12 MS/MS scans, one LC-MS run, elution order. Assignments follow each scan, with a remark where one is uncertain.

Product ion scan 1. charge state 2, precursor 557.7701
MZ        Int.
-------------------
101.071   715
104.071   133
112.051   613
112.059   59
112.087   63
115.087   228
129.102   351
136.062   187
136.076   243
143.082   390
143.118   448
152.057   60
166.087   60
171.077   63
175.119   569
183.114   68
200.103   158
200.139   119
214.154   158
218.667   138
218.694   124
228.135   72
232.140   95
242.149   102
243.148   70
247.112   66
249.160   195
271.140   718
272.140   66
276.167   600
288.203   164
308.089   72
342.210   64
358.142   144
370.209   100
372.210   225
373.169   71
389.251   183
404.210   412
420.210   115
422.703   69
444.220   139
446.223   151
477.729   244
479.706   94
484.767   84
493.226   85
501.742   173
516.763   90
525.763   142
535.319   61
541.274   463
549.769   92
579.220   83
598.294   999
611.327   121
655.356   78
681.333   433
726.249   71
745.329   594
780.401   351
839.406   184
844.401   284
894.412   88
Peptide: AAQVM[Oxidation]GPPD[Carbamidomethyl]R 0.75; or other 0.25
Peaks accounted for: 175.119 is y1, 444.220 is y3, 541.274 is y4, 598.294 is y5, 745.329 is y6, 373.169 is y6 2+, 844.401 is y7, 422.703 is y7 2+, 143.082 is b2, 271.140 is b3, 370.209 is b4, 681.333 is y6-CH4SO, 780.401 is y7-CH4SO, 477.729 is y8-H2O 2+, 115.087 is a2, 243.148 is a3, 101.071 is immonium Q, 112.087 is immonium R-NH3

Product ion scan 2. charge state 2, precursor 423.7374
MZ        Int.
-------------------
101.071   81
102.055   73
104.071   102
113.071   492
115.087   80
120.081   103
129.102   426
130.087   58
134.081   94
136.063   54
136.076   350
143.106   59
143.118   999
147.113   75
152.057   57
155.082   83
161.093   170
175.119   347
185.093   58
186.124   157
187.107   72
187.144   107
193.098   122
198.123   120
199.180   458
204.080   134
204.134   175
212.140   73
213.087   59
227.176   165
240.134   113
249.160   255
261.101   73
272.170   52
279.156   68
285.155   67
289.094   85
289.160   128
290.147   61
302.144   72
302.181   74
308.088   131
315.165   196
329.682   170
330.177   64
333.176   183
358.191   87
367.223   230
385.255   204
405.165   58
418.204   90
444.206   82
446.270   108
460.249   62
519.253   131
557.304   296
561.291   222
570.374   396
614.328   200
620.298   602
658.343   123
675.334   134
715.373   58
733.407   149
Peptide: ILTTE[Carbamidomethyl]GR 0.35; or other 0.65
Peaks accounted for: 175.119 is y1, 418.204 is y3, 519.253 is y4, 620.298 is y5, 227.176 is b2, 302.144 is y5-NH3 2+, 715.373 is y6-H2O, 358.191 is y6-H2O 2+, 199.180 is a2

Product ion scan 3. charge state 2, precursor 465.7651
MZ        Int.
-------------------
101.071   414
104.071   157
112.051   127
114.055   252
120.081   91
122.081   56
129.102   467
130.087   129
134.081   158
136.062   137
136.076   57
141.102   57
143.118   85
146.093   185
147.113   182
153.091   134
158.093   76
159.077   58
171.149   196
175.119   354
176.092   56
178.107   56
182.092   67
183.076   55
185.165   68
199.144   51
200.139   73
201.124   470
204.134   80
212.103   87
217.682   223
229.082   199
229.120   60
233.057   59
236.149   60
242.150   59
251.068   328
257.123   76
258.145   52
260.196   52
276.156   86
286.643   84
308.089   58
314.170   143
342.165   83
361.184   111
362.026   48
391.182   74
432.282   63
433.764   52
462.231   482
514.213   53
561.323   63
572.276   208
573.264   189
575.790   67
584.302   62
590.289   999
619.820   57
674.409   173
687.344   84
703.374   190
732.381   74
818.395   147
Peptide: [Carbamidomethyl]-AQLETALK 0.40; or other 0.60
Peaks accounted for: 147.113 is y1, 260.196 is y2, 432.282 is y4, 561.323 is y5, 674.409 is y6, 257.123 is b2, 129.102 is y1-H2O, 130.087 is y1-NH3, 101.071 is a1

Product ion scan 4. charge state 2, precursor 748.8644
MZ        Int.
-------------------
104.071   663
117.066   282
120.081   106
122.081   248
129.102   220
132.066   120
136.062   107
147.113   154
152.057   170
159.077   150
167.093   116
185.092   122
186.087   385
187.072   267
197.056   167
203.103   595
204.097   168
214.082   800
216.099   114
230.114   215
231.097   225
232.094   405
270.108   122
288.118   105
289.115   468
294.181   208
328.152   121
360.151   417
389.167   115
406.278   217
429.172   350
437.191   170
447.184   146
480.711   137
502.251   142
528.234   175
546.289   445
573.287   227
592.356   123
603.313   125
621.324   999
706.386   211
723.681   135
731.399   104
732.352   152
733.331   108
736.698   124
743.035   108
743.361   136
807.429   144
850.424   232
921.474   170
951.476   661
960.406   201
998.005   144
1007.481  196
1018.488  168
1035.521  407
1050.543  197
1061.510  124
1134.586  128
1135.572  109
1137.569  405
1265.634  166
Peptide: [Carbamidomethyl]-SSGASVTTQPTEFK 0.75; or other 0.25
Peaks accounted for: 147.113 is y1, 294.181 is y2, 621.324 is y5, 850.424 is y7, 951.476 is y8, 1050.543 is y9, 1137.569 is y10, 1265.634 is y12, 232.094 is b2, 289.115 is b3, 360.151 is b4, 447.184 is b5, 129.102 is y1-H2O, 603.313 is y5-H2O, 732.352 is y6-NH3, 214.082 is b2-H2O, 429.172 is b5-H2O, 528.234 is b6-H2O, 117.066 is a1, 204.097 is a2, 159.077 is internal AS, 185.092 is internal TT-H2O, 203.103 is internal TT, 216.099 is internal SGA, 230.114 is internal TQ, 231.097 is internal TE, 328.152 is internal PTE, 120.081 is immonium F

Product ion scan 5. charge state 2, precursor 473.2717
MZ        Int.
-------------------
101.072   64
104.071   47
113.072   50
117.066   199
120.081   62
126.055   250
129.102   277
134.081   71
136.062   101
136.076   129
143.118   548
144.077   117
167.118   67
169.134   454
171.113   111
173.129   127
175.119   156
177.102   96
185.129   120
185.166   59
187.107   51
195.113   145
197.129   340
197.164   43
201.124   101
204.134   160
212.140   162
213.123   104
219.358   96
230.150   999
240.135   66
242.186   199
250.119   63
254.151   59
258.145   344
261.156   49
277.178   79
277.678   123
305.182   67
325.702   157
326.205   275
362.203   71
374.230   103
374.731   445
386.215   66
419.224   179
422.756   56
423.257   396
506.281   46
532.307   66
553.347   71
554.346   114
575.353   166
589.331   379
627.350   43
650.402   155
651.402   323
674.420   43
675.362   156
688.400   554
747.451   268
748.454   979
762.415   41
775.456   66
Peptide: none found

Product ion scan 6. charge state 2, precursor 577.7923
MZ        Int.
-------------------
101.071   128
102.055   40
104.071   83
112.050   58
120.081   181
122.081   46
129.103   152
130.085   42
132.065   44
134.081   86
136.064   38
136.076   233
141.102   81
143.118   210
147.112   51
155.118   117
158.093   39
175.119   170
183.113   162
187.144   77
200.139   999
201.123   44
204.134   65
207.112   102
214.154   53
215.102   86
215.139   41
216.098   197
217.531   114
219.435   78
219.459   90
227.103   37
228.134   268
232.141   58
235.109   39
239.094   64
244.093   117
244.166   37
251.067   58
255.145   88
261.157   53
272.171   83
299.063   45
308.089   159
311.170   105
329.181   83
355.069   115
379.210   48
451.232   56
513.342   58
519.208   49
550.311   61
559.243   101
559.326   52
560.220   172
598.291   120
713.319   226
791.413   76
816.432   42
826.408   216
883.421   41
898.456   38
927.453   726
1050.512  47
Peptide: NITLDD[Dehydrated]ASAPR 0.70; or NITLDDAS[Dehydrated]APR 0.15; or other 0.15
Positional isomers that this scan does not fully resolve.
Peaks accounted for (best match): 175.119 is y1, 272.171 is y2, 598.291 is y6, 713.319 is y7, 826.408 is y8, 927.453 is y9, 228.134 is b2, 329.181 is b3, 883.421 is b9, 158.093 is y1-NH3, 255.145 is y2-NH3, 311.170 is b3-H2O, 200.139 is a2, 187.144 is internal IT-CO, 215.139 is internal IT

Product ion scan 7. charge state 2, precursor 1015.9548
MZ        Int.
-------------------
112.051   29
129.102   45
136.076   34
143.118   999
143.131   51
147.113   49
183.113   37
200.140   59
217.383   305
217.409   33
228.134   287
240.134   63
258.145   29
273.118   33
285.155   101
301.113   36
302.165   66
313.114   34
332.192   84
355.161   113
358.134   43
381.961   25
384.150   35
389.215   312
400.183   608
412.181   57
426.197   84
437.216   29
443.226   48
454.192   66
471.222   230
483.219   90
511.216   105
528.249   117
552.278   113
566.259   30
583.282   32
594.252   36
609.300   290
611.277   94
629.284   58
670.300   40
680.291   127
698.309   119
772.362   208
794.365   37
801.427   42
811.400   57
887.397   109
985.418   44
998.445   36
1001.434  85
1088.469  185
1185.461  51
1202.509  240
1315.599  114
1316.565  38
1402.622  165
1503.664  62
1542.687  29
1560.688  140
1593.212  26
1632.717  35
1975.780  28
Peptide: [Carbamidomethyl]-IGGDAGTSLNSNDYGYGGQK 0.55; or other 0.45
Peaks accounted for: 147.113 is y1, 332.192 is y3, 389.215 is y4, 552.278 is y5, 609.300 is y6, 772.362 is y7, 887.397 is y8, 1001.434 is y9, 1088.469 is y10, 1202.509 is y11, 1315.599 is y12, 1402.622 is y13, 1503.664 is y14, 1560.688 is y15, 228.134 is b2, 285.155 is b3, 400.183 is b4, 471.222 is b5, 528.249 is b6, 629.284 is b7, 129.102 is y1-H2O, 258.145 is y2-NH3, 1542.687 is y15-H2O, 611.277 is b7-H2O, 698.309 is b8-H2O, 811.400 is b9-H2O, 143.118 is a1, 200.140 is a2, 443.226 is a5, 301.113 is internal GGDA, 136.076 is immonium Y

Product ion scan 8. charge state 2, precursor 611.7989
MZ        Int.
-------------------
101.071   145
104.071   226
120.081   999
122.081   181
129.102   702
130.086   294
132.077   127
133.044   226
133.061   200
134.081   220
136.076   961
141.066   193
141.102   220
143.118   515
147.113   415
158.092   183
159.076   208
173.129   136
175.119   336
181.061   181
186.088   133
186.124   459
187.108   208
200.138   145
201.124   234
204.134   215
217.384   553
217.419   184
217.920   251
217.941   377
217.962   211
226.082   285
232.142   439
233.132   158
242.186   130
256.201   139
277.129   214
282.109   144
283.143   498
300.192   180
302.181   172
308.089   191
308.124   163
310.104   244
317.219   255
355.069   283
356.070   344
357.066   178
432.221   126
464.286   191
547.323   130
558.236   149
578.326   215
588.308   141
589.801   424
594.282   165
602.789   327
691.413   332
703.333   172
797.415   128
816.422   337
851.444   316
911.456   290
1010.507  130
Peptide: [Carbamidomethyl]-QGEC[Carbamidomethyl]LNFGIK 0.55; or QGE[Carbamidomethyl]C[Carbamidomethyl]LNFGIK 0.15; or other 0.30
Positional isomers that this scan does not fully resolve.
Peaks accounted for (best match): 147.113 is y1, 317.219 is y3, 464.286 is y4, 578.326 is y5, 691.413 is y6, 851.444 is y7, 186.088 is b1, 129.102 is y1-H2O, 130.086 is y1-NH3, 242.186 is y2-H2O, 300.192 is y3-NH3, 226.082 is b2-NH3, 158.092 is a1, 602.789 is precursor-H2O 2+, 432.221 is internal LNFG, 101.071 is immonium Q, 120.081 is immonium F, 133.044 is immonium C(cam)

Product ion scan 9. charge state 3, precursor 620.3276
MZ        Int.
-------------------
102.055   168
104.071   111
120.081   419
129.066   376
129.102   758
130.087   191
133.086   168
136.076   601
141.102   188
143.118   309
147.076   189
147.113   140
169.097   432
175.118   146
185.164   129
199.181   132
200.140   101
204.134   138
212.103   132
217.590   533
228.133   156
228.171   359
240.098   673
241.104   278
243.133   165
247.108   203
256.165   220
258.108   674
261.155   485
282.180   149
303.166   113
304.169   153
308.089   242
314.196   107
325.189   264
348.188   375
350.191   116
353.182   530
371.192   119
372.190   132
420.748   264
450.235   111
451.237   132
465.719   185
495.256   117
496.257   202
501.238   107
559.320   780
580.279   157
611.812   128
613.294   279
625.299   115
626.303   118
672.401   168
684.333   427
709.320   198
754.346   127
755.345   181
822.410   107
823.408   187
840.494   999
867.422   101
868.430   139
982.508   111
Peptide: [Carbamidomethyl]-VVQNDAYTAPALPSSIR 0.35; or other 0.65
Peaks accounted for: 175.118 is y1, 559.320 is y5, 672.401 is y6, 840.494 is y8, 420.748 is y8 2+, 256.165 is b2, 613.294 is b5, 684.333 is b6, 129.102 is a1, 228.171 is a2, 282.180 is internal PAL, 136.076 is immonium Y

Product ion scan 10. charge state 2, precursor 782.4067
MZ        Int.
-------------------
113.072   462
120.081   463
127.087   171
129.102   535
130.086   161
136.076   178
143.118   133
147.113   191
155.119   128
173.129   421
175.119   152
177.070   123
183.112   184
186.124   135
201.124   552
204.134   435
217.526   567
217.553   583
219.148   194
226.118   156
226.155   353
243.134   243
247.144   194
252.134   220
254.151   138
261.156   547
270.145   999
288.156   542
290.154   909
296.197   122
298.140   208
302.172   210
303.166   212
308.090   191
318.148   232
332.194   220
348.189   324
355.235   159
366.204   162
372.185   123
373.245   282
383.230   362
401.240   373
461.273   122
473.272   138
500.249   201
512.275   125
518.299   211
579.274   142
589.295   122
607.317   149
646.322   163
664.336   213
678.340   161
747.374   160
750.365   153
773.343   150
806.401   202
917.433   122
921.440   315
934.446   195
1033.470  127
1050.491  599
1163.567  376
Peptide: ISSLLEE[Carbamidomethyl]QFQQGK 0.60; or other 0.40
Peaks accounted for: 147.113 is y1, 204.134 is y2, 332.194 is y3, 607.317 is y5, 921.440 is y7, 1050.491 is y8, 1163.567 is y9, 201.124 is b2, 288.156 is b3, 401.240 is b4, 129.102 is y1-H2O, 130.086 is y1-NH3, 186.124 is y2-H2O, 1033.470 is y8-NH3, 183.112 is b2-H2O, 270.145 is b3-H2O, 383.230 is b4-H2O, 173.129 is a2, 373.245 is a4, 120.081 is immonium F

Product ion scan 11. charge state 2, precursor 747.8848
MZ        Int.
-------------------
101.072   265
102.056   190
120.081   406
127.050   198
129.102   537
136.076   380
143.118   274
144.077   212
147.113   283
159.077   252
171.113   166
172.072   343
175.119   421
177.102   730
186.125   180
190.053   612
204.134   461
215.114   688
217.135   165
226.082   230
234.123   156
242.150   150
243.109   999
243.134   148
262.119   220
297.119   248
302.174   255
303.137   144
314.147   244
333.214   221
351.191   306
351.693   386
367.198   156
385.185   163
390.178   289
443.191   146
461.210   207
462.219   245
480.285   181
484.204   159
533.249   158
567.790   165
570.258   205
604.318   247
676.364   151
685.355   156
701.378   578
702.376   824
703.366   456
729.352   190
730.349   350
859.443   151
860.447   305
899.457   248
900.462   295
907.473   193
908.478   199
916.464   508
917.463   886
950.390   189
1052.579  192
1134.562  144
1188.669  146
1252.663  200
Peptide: [Carbamidomethyl]-NAAEAM[Oxidation]LLQLGYK 0.80; or other 0.20
Peaks accounted for: 147.113 is y1, 367.198 is y3, 480.285 is y4, 1052.579 is y9, 1252.663 is y11, 172.072 is b1, 243.109 is b2, 314.147 is b3, 443.191 is b4, 129.102 is y1-H2O, 1188.669 is y11-CH4SO, 226.082 is b2-NH3, 297.119 is b3-NH3, 144.077 is a1, 215.114 is a2, 461.210 is internal EAM[Oxidation]L, 101.072 is immonium Q, 102.056 is immonium E, 136.076 is immonium Y

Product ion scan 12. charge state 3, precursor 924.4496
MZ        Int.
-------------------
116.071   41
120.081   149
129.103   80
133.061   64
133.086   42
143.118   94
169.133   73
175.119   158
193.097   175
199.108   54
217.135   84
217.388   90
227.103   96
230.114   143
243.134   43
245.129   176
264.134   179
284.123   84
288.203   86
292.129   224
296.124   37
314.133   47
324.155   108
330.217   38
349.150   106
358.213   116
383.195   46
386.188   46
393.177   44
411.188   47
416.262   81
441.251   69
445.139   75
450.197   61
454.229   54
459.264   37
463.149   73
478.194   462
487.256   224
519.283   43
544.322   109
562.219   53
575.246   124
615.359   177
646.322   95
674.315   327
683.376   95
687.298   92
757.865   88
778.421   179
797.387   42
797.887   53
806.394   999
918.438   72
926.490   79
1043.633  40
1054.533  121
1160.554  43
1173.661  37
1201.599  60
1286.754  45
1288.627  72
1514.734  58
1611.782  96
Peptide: [Carbamidomethyl]-YAGEPVPFIEPPESFEFYAQQLR 0.75; or other 0.25
Peaks accounted for: 175.119 is y1, 288.203 is y2, 416.262 is y3, 544.322 is y4, 615.359 is y5, 778.421 is y6, 1054.533 is y8, 1201.599 is y9, 1288.627 is y10, 1514.734 is y12, 757.865 is y12 2+, 1611.782 is y13, 806.394 is y13 2+, 292.129 is b2, 349.150 is b3, 478.194 is b4, 575.246 is b5, 674.315 is b6, 918.438 is b8, 1160.554 is b10, 797.387 is y13-H2O 2+, 797.887 is y13-NH3 2+, 193.097 is a1, 264.134 is a2, 450.197 is a4, 646.322 is a6, 199.108 is internal EP-CO, 217.135 is internal PF-CO, 227.103 is internal EP, 243.134 is internal IE, 245.129 is internal PF, 284.123 is internal GEP, 296.124 is internal PES-H2O, 314.133 is internal PES, 324.155 is internal EPP, 358.213 is internal PFI, 383.195 is internal GEPV, 411.188 is internal PPES, 441.251 is internal PVPF, 487.256 is internal PFIE, 683.376 is internal PVPFIE, 687.298 is internal PPESFE, 120.081 is immonium F

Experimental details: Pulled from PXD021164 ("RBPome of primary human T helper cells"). The specimen is from Homo sapiens. Sample conditions: material: CD4+ T helper cells (TH0 culture); treatment: UV crosslinking; extract: oligo-dT RNA interactome capture eluate, RNase treated. Digestion protease: trypsin. Tandem mass spectra were obtained on Q Exactive HF by means of HCD fragmentation.